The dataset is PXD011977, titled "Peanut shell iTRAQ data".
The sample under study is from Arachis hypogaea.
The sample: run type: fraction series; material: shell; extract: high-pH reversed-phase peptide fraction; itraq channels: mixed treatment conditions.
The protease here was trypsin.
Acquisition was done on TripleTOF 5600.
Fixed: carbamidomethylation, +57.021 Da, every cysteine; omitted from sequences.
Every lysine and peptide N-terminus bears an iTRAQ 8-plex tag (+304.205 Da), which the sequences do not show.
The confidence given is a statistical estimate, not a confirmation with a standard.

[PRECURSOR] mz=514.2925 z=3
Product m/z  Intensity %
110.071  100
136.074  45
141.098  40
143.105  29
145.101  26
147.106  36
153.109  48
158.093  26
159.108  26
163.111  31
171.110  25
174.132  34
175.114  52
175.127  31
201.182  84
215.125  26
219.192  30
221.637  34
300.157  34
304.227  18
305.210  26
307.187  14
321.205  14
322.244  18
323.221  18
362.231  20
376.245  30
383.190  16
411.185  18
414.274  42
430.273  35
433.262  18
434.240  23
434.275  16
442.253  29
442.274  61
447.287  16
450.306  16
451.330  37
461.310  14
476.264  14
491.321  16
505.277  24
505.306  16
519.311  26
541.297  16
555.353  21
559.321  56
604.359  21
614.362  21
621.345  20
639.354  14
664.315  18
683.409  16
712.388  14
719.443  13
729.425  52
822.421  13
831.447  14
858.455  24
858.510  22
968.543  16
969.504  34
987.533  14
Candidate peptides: {"HIQEGIEIAAR": "confident, 99%"}
Error: -7.7 ppm; Explained intensity: 39%; Bonds covered: 7 of 10; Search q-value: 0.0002; Precursor neutral mass: 1539.856 Da; Order not shown by the fragments: G5-I6, I8-A10
Annotation: 110.071 -> imm(H); 442.274 -> b1+; 559.321 -> y5+; 175.114 -> y1+; 729.425 -> y7+; 414.274 -> a1+; 430.273 -> y4+; 969.504 -> y9-NH3+; 221.637 -> b1++; 300.157 -> y3-NH3+; 158.093 -> y1-NH3+; 305.210 -> whole tag; 858.455 -> y8+; 555.353 -> b2+; 604.359 -> b8-NH3++; 541.297 -> y5-H2O+; 683.409 -> b3+; 968.543 -> y9-H2O+; 712.388 -> y7-NH3+; 639.354 -> b9-H2O++